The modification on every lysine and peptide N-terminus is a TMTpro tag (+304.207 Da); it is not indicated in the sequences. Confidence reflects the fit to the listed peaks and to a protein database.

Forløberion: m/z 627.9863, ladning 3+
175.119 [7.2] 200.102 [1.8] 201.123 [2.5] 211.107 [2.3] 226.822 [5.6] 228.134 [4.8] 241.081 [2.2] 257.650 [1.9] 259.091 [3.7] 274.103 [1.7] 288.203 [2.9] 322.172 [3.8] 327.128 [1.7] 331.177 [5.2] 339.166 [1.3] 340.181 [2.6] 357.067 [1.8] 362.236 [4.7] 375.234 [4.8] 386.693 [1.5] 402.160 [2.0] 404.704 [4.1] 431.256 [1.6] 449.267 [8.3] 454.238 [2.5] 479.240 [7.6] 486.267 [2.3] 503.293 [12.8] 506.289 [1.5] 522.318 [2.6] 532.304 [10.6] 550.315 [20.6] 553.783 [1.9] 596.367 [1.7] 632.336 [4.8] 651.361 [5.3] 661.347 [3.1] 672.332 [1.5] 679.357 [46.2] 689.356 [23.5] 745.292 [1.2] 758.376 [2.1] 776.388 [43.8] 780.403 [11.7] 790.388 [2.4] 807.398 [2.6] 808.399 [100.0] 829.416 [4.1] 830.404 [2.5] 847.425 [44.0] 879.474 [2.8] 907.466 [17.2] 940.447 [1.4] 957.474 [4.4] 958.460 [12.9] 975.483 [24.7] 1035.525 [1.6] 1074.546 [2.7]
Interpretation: GSTEEVQASGEQSLR [very strong]
Mods: only the fixed ones
Calculated mass: 1880.9400 Da
Mass error: -1.6 ppm
Explained intensity: 91%
Cleavages seen: 14 of 14
Order not fixed by the main ion series: none
Peak identities: y1 = 175.119; y2 = 288.203; y3 = 375.234; y4 = 503.293; y5 = 632.336; y6 = 689.356; y7 = 776.388; y8 = 847.425; y9 = 975.483; y10 = 1074.546; b1 = 362.236; b2 = 449.267; b3 = 550.315; b4 = 679.357; b5 = 808.399; b6 = 907.466; b7 = 1035.525; y4-NH3 = 486.267; y6-NH3 = 672.332; y7-H2O = 758.376; y8-H2O = 829.416; y8-NH3 = 830.404; y9-H2O = 957.474; y9-NH3 = 958.460; y9-H2O^2 = 479.240; b2-H2O = 431.256; b3-H2O = 532.304; b4-H2O = 661.347; b5-H2O = 790.388; a3 = 522.318; a4 = 651.361; a5 = 780.403; a6 = 879.474; internal QA = 200.102; internal SL = 201.123; internal VQ = 228.134; internal EE-H2O = 241.081; internal EE = 259.091; internal SGE = 274.103; internal SGEQ = 402.160

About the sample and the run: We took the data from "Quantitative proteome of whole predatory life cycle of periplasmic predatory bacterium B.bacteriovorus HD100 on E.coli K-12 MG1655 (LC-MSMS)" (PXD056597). Material from Bdellovibrio bacteriovorus HD100 was analysed. Sample details: strain: HD100 and K-12 MG1655; material: cell pellet; genotype: wild type; medium: Ca/HEPES buffer. Proteolysis: trypsin. Which instrument? Orbitrap Fusion Lumos.